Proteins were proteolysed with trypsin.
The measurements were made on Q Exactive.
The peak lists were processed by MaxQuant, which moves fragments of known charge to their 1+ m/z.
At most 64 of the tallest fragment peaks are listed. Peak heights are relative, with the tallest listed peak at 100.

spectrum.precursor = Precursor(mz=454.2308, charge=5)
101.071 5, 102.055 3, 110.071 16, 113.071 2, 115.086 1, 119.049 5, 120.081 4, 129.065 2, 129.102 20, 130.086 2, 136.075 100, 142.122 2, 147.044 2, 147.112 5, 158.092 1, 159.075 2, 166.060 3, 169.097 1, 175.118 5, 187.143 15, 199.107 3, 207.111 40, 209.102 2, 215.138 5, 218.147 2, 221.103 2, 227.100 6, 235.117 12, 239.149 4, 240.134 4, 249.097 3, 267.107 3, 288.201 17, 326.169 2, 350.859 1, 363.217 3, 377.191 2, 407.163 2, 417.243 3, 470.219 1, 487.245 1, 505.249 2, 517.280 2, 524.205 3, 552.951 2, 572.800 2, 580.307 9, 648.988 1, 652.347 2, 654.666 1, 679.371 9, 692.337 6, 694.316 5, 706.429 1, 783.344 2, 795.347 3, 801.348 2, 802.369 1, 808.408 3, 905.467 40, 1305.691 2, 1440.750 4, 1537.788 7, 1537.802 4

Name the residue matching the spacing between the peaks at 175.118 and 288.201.
Subtraction gives 113.083, which matches the residue mass of leucine or isoleucine (L/I) (113.084).

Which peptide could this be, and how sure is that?
AYAGTEHPHAAQKPEVYELR (confidence 99%)

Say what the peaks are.
m/z 175.118: y1
m/z 288.201: y2
m/z 417.243: y3
m/z 580.307: y4
m/z 679.371: y5
m/z 808.408: y6
m/z 905.467: y7
m/z 517.280: y8^2
m/z 652.347: y11^2
m/z 1440.750: y12
m/z 1537.802: y13
m/z 654.666: y17^3
m/z 487.245: b14^3
m/z 158.092: y1-NH3
m/z 572.800: y9-NH3^2
m/z 207.111: a2
m/z 129.065: internal AG
m/z 159.075: internal GT
m/z 199.107: internal PE-CO
m/z 209.102: internal HA
m/z 227.100: internal PE
m/z 235.117: internal HP
m/z 249.097: internal EH-H2O
m/z 267.107: internal EH
m/z 326.169: internal PEV
m/z 377.191: internal PHAA
m/z 505.249: internal PHAAQ
m/z 101.071: imm Q
m/z 102.055: imm E
m/z 110.071: imm H
m/z 136.075: imm Y